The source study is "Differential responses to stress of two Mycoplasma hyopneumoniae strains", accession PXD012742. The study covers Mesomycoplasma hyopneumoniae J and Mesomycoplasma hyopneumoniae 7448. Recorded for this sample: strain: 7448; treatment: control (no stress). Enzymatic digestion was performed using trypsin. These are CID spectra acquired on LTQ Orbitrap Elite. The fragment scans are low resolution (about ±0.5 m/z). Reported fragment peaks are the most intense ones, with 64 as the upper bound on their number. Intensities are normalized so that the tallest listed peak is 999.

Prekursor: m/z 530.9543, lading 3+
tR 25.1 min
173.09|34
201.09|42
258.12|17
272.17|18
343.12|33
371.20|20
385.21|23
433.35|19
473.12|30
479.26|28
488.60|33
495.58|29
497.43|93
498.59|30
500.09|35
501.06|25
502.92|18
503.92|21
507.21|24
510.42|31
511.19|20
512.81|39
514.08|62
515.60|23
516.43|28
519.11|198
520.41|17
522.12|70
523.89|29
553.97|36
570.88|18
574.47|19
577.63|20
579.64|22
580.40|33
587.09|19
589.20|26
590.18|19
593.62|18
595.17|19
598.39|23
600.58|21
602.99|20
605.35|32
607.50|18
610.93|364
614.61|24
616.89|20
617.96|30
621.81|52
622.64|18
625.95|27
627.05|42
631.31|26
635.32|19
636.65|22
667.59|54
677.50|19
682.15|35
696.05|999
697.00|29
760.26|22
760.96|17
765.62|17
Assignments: [(497.43, "y8 2+"), (553.97, "y9 2+ +L"), (610.93, "y10 2+ +N"), (696.05, "y12 2+ +GI"), (201.09, "b2 +AE"), (371.20, "b4 +GI"), (598.39, "b6 +NL"), (173.09, "a2")]
Assignment: AEGINLQFGQKVMR
P(correct): 99%
Modifications: none
Molecular formula: C69H115N21O20S
Monoisotopic mass: 1589.8348 Da
Error: +3.9 ppm
From protein: NADH oxidase (nox, Q4AAP9)
Residues: 203-216
Protein's organism: Mesomycoplasma hyopneumoniae
Residues the ladder does not order: A1-E2, G3-I4, Q7-R14